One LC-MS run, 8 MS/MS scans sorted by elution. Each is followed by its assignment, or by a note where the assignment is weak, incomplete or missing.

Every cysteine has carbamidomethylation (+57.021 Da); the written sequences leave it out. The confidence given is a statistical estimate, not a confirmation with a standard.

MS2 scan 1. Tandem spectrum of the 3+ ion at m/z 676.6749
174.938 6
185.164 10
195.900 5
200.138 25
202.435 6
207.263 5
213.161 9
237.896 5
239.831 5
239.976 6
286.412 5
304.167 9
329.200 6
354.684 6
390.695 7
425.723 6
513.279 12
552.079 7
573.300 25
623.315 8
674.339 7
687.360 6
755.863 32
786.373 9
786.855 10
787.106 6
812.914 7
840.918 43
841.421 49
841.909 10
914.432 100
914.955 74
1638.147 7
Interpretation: AKFGLYSDQMRENLAQR picked at isotope +1
Probability correct: 90%
Other contenders: none in contention
Modified residues: none
Taxon: Rattus norvegicus
Peaks accounted for: y_14++ isotope = 841.421, y_14++ = 840.918, y_12++ = 755.863, y_9++ = 573.300, b_2 = 200.138, int(RENL) = 513.279, y_11++ = 674.339, b_3-H2O = 329.200

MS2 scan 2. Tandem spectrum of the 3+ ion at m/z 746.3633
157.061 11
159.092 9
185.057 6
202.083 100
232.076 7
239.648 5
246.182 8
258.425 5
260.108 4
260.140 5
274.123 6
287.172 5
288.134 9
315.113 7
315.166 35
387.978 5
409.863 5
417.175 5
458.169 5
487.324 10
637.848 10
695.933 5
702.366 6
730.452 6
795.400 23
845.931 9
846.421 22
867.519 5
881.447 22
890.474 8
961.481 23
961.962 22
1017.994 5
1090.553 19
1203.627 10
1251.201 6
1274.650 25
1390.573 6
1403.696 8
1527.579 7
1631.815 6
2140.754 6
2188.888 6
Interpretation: SNLCATWEALEACKDAGLVK picked at isotope +1
Probability correct: 99%
Other contenders: none in contention
Modified residues: only the fixed ones
Taxon: Rattus norvegicus
Peaks accounted for: b_2 = 202.083, b_3 = 315.166, y_14++ = 795.400, y_16++ = 881.447, y_10 = 1090.553, y_5 = 487.324, y_11 = 1203.627, y_12++ = 637.848, immonium W = 159.092, y_15++ = 845.931, int(TW) = 288.134, y_2 = 246.182, y_13 = 1403.696, y_8 = 890.474, int(CA) = 232.076, b_2-NH3 = 185.057, y_13++ = 702.366, int(LC) = 274.123, y_7 = 730.452, int(TWE) = 417.175, b_4-NH3 = 458.169, y_18++ = 1017.994, a_3 = 287.172, int(TW-CO) = 260.140

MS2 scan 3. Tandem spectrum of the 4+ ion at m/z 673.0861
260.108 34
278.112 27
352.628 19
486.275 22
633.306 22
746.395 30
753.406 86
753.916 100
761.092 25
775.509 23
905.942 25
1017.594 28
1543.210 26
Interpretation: MQLIM(ox)LCYNPDFEKQKPEFLK picked at isotope +1
Probability correct: 85%
Other contenders: none in contention
Modified residues: oxidation on M5
Peaks accounted for: y_12++ = 753.406, b_2 = 260.108, b_6 = 746.395, int(YN) = 278.112, b_4 = 486.275, b_5 = 633.306

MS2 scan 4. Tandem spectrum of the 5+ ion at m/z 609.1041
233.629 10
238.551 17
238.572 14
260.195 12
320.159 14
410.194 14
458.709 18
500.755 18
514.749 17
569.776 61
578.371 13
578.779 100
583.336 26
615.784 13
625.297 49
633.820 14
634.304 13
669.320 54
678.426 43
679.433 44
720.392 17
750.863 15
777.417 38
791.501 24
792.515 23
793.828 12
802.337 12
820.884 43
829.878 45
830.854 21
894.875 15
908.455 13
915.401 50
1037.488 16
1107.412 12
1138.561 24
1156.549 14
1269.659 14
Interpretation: WMRPSQELQIIGTYAQTEMGHGTHLR picked at isotope +1
Probability correct: 99%
Other contenders: none in contention
Modified residues: none
Taxon: Rattus norvegicus
Peaks accounted for: b_9++ = 578.779, y_10++ = 569.776, y_12++ = 669.320, b_7 = 915.401, y_11-NH3++ = 625.297, y_15++ = 829.878, y_15-H2O++ = 820.884, y_7 = 777.417, y_5 = 583.336, y_10 = 1138.561, y_6 = 720.392, b_8++ = 514.749, y_9 = 1037.488, y_13++ = 750.863, b_9 = 1156.549, b_10 = 1269.659, y_8 = 908.455

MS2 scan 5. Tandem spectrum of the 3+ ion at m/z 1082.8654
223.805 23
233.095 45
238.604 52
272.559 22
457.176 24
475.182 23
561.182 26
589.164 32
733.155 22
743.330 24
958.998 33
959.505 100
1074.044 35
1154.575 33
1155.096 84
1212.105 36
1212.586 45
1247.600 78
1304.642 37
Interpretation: EMVDYIADYLDGIEGRPVYPDVEPGYLR picked at isotope +2
Probability correct: 60%
Other contenders: none in contention
Peaks accounted for: y_17++ isotope = 959.505, y_22++ = 1247.600, a_2 = 233.095, y_21++ = 1212.105, y_17++ = 958.998, y_20++ = 1154.575, b_4-H2O = 457.176, b_4 = 475.182

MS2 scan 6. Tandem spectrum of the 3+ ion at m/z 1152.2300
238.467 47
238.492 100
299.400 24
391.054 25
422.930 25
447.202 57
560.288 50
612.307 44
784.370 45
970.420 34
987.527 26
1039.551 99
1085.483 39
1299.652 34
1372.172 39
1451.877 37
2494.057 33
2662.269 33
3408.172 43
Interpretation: ILGWGIENGVPYWLVANSWNVDWGDNGFFK picked at isotope +1
Probability correct: 55%
Other contenders: none in contention
Peaks accounted for: b_10 = 1039.551, int(PYW) = 447.202, y_7 = 784.370, y_5 = 612.307, y_9 = 1085.483, b_12 = 1299.652, y_8 = 970.420

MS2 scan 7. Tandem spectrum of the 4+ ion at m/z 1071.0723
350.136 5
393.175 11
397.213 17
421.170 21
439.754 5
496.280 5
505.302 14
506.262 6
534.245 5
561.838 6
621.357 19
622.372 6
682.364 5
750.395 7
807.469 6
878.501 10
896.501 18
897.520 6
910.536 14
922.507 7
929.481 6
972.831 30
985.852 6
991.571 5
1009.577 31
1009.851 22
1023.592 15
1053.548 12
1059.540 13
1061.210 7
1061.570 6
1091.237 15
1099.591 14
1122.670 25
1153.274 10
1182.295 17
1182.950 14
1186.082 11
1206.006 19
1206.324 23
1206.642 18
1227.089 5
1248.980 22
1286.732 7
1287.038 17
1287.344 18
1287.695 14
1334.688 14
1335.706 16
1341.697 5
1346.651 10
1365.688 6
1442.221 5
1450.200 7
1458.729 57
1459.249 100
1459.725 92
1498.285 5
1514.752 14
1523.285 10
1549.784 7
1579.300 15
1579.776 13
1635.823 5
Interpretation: VPLGESVTLLLIQPQCASDLDRVEVLVFQHDFLTWIK picked at isotope +2
Probability correct: 75%
Other contenders: VPLGESVTLLLIQ(deam)PQCASDLDRVEVLVFQHDFLTWIK picked at isotope +1 15%
Deamidation and a 13C precursor both add about 1 Da.
Taxon: Rattus norvegicus
Peaks accounted for for the leading candidate: y_24++ = 1458.729, b_10 = 1009.577, y_24+++ = 972.831, b_11 = 1122.670, b_9 = 896.501, y_26++ = 1579.300, y_10 = 1334.688, y_8 = 1059.540, b_9-H2O = 878.501, y_7 = 922.507, y_24-NH3++ = 1450.200, y_6 = 807.469, b_7 = 682.364, y_27++ = 1635.823, b_10-H2O = 991.571, b_5 = 496.280

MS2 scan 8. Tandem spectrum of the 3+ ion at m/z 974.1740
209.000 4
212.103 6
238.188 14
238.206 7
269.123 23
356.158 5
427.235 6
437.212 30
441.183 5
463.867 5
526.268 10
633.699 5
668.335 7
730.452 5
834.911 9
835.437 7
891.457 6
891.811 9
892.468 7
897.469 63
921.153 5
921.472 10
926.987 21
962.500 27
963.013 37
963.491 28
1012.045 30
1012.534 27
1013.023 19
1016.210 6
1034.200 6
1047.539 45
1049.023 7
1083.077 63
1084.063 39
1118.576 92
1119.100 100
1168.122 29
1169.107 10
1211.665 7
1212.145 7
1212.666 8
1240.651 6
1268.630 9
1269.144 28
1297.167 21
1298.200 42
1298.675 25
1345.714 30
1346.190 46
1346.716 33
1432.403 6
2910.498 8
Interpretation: SAAPGGGSVAAAVAALGAALASMVGQMTYGRR picked at isotope +1
Probability correct: 90%
Other contenders: none in contention
Modified residues: none
Taxon: Rattus norvegicus
Peaks accounted for: y_23++ = 1118.576, y_22++ = 1083.077, y_29+++ = 897.469, y_21++ = 1047.539, y_29++ = 1345.714, y_20++ = 1012.045, y_24++ = 1168.122, y_19++ = 962.500, int(PGGG) = 269.123, y_28++ = 1297.167, y_18++ = 926.987, y_16++ = 834.911, y_17++ = 891.457, b_3-H2O = 212.103, int(PGGGS) = 356.158

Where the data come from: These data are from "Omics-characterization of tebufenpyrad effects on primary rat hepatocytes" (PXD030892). The material is from Rattus norvegicus. Conditions of this sample: treatment: vehicle (DMSO); dose: 0 µM (1% DMSO); time: 24 h. Digestion protease: trypsin. Mass spectrometer used: Q Exactive.